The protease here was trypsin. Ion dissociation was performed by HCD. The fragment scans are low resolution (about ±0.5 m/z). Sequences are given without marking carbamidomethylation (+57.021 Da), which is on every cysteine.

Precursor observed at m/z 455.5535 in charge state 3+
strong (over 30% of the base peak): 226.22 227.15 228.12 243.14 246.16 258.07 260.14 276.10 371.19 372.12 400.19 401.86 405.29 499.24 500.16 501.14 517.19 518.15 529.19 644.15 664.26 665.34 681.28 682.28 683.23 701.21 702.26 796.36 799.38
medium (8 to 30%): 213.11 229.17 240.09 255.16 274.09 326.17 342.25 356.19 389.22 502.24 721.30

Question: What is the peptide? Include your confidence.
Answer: DRGAEDGFQEIK
Match confidence: 99%
Next best: none

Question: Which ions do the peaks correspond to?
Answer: {"y2": 260.14, "b7-H2O++": 342.25, "y3": 389.22, "b4": 400.19, "y4": 517.19, "b5": 529.19, "b6": 644.15, "y5": 664.26, "b7": 701.21, "b7 isotope": 702.26, "y6": 721.30}

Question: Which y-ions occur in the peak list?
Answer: y2, y3, y4, y5 and y6.

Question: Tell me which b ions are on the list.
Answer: b4, b5, b6 and b7.